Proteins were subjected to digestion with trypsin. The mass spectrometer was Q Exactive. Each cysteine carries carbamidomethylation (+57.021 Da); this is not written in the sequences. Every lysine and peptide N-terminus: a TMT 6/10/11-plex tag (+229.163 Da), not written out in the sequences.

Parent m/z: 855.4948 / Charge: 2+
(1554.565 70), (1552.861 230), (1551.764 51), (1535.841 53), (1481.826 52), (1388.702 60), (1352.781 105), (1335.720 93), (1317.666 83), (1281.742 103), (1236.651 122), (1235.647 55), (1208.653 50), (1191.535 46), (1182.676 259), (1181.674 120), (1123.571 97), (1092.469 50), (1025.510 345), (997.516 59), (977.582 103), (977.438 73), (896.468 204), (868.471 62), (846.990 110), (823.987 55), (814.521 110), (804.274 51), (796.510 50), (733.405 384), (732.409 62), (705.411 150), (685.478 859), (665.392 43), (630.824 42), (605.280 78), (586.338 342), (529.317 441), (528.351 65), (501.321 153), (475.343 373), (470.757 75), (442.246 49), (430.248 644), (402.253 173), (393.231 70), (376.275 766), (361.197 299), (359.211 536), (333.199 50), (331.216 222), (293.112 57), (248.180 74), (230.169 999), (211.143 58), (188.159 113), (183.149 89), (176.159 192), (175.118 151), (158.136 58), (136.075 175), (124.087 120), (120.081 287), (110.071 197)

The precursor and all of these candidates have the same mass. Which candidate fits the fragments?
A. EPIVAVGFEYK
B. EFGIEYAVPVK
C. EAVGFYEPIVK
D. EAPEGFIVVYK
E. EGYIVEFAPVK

Answer C: EAVGFYEPIVK. Matching b and y ions: 2 for A, 4 for B, 14 for C, 3 for D and 4 for E.

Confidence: 0.99
Fragment matches: 120.081 = imm(F), 136.075 = imm(Y), 183.149 = int PI-CO, 211.143 = int PI, 230.169 = whole tag, 293.112 = int YE, 331.216 = a1, 359.211 = b1, 376.275 = y1, 402.253 = a2, 430.248 = b2, 475.343 = y2, 501.321 = a3, 529.317 = b3, 586.338 = b4, 685.478 = y4, 705.411 = a5, 733.405 = b5, 796.510 = y5-H2O, 814.521 = y5, 868.471 = a6, 896.468 = b6, 977.582 = y6, 997.516 = a7, 1025.510 = b7, 1181.674 = y8, 1235.647 = b9